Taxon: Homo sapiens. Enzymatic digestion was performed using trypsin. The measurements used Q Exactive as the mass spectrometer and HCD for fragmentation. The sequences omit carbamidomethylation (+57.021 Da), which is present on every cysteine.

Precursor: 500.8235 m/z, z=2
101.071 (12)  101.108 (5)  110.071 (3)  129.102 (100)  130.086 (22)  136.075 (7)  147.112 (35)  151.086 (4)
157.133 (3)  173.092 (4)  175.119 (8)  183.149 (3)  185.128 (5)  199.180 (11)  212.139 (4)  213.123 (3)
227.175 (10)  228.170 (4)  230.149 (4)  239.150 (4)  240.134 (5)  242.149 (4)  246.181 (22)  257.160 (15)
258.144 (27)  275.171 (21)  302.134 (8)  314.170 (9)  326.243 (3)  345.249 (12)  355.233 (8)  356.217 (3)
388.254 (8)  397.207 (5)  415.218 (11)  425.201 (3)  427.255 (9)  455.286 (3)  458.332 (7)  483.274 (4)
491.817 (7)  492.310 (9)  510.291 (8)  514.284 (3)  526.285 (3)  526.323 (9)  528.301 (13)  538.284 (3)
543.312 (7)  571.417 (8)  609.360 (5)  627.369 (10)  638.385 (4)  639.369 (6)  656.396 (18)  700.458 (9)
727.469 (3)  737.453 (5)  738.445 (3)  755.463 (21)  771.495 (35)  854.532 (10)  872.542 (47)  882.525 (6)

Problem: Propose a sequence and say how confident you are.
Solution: KTAELLVVK, 99%

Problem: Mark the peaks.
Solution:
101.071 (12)[?]  101.108 (5)[a1+]  110.071 (3)[?]  129.102 (100)[y1-H2O+]  130.086 (22)[y1-NH3+]  136.075 (7)[?]  147.112 (35)[y1+]  151.086 (4)[?]
157.133 (3)[?]  173.092 (4)[internal-TA]  175.119 (8)[?]  183.149 (3)[?]  185.128 (5)[?]  199.180 (11)[internal-LL-CO]  212.139 (4)[b2-H2O+]  213.123 (3)[b2-NH3+]
227.175 (10)[internal-LL]  228.170 (4)[y2-H2O+]  230.149 (4)[b2+]  239.150 (4)[?]  240.134 (5)[?]  242.149 (4)[?]  246.181 (22)[y2+]  257.160 (15)[?]
258.144 (27)[?]  275.171 (21)[?]  302.134 (8)[internal-TAE]  314.170 (9)[internal-AEL]  326.243 (3)[internal-LLV]  345.249 (12)[y3+]  355.233 (8)[?]  356.217 (3)[internal-ELL]
388.254 (8)[?]  397.207 (5)[?]  415.218 (11)[internal-TAEL]  425.201 (3)[?]  427.255 (9)[internal-AELL]  455.286 (3)[internal-ELLV]  458.332 (7)[y4+]  483.274 (4)[?]
491.817 (7)[precursor-H2O++]  492.310 (9)[precursor-NH3++]  510.291 (8)[?]  514.284 (3)[?]  526.285 (3)[b5-NH3+]  526.323 (9)[?]  528.301 (13)[?]  538.284 (3)[?]
543.312 (7)[b5+]  571.417 (8)[y5+]  609.360 (5)[?]  627.369 (10)[?]  638.385 (4)[b6-H2O+]  639.369 (6)[b6-NH3+]  656.396 (18)[b6+]  700.458 (9)[y6+]
727.469 (3)[a7+]  737.453 (5)[b7-H2O+]  738.445 (3)[b7-NH3+]  755.463 (21)[b7+]  771.495 (35)[y7+]  854.532 (10)[b8+]  872.542 (47)[y8+]  882.525 (6)[?]

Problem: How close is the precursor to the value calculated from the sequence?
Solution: m/z calculated: 500.8237. Resulting error: -0.4 ppm.

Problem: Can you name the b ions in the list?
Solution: b2, b5, b6, b7 and b8.

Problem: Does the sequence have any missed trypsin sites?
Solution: 1, after K1.

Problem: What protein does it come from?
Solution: Sodium-dependent noradrenaline transporter (SLC6A2, P23975), residues 29 to 37.